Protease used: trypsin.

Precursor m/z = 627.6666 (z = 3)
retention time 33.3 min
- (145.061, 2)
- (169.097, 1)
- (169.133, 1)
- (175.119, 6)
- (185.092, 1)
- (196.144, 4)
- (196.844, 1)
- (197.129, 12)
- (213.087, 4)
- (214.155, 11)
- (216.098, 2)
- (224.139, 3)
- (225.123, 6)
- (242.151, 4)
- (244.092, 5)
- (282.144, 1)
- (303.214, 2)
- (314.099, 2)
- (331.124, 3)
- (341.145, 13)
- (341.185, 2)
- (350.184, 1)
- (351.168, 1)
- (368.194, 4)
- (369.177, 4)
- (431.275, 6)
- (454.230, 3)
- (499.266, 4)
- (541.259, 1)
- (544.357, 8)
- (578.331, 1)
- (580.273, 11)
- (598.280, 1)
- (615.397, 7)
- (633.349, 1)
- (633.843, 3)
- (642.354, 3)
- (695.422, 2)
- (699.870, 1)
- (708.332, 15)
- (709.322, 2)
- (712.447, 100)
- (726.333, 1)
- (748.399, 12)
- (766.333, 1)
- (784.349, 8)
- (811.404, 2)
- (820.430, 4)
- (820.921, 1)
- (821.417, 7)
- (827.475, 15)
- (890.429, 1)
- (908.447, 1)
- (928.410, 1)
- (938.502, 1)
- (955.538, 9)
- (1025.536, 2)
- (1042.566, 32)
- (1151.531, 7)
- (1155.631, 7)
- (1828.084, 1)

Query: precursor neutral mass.
From (m/z − 1.00728) × 3 we get 1879.978 Da.

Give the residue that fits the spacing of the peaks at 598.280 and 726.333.
Delta = 128.053; match: glutamine (Q) (residue mass 128.059).

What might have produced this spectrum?
QLGSPDQLSQDPALQKR [99%]

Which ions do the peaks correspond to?
- 175.119: y1 +R
- 303.214: y2 +K
- 431.275: y3 +Q
- 544.357: y4 +L
- 615.397: y5 +A
- 712.447: y6 +P
- 827.475: y7 +D
- 955.538: y8 +Q
- 1042.566: y9 +S
- 1155.631: y10 +L
- 578.331: y10^2+
- 642.354: y11^2+ +Q
- 699.870: y12^2+ +D
- 748.399: y13^2+ +P
- 820.430: y15^2+ +GS
- 242.151: b2 +QL
- 598.280: b6
- 726.333: b7 +Q
- 695.422: y6-NH3
- 938.502: y8-NH3
- 1025.536: y9-NH3
- 633.349: y11-H2O^2+
- 633.843: y11-NH3^2+
- 224.139: b2-H2O
- 225.123: b2-NH3
- 282.144: b3-NH3
- 368.194: b4-H2O
- 369.177: b4-NH3
- 580.273: b6-H2O
- 708.332: b7-H2O
- 709.322: b7-NH3
- 821.417: b8-H2O
- 908.447: b9-H2O
- 1151.531: b11-H2O
- 214.155: a2
- 145.061: GS internal
- 169.097: PA internal
- 185.092: SP internal
- 213.087: PD internal
- 216.098: SQ internal
- 244.092: DQ internal
- 331.124: SQD internal
- 341.145: PDQ internal
- 454.230: PDQL internal
- 541.259: PDQLS internal

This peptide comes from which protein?
Coatomer subunit alpha (SMACR_03535, A0A8S8ZZB5), residues 1070 to 1086.

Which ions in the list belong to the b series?
b2, b6 and b7.

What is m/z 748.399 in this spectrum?
Identity of m/z 748.399: y13^2+ - the last 13 residues (PDQLSQDPALQKR), charge 2+.